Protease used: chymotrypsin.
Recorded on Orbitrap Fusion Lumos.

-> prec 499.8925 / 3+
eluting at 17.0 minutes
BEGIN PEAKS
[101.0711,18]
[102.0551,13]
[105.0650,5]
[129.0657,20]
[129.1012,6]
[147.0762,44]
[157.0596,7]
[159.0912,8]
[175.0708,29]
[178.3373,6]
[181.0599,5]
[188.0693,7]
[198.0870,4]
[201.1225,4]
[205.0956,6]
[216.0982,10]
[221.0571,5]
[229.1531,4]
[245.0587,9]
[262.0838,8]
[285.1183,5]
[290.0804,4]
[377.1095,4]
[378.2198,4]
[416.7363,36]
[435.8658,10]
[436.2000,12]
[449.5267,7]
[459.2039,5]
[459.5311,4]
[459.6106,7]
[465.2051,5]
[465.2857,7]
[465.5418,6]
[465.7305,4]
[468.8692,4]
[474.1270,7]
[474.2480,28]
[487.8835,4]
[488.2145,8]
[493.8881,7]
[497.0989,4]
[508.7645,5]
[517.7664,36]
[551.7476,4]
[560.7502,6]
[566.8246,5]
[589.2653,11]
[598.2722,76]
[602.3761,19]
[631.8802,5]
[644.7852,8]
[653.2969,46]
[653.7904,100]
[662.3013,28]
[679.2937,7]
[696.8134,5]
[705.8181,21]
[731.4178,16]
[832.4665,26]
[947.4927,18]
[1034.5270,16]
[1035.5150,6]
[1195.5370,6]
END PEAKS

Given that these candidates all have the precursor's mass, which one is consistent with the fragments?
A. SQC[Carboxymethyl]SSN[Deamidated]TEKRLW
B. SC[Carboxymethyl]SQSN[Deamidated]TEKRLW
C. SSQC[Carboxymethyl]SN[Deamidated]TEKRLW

C

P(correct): 99%
Annotation: 101.0711 [Imm-Q], 102.0551 [Imm-E], 147.0762 [a2], 157.0596 [b2-H2O], 159.0912 [Imm-W], 175.0708 [b2], 198.0870 [int. SQ-H2O], 205.0956 [y1], 216.0982 [int. SQ], 262.0838 [int. QC[Carboxymethyl]-CO], 285.1183 [b3-H2O], 290.0804 [int. QC[Carboxymethyl]], 377.1095 [int. SQC[Carboxymethyl]], 416.7363 [y6^2], 474.2480 [y7^2], 493.8881 [p-H2O^3], 508.7645 [y8-H2O^2], 517.7664 [y8^2], 589.2653 [y9-H2O^2], 598.2722 [y9^2], 602.3761 [y4], 653.2969 [y10-H2O^2], 653.7904 [y10-NH3^2], 662.3013 [y10^2], 696.8134 [y11-H2O^2], 705.8181 [y11^2], 731.4178 [y5], 832.4665 [y6], 947.4927 [y7], 1034.5270 [y8], 1195.5370 [y9]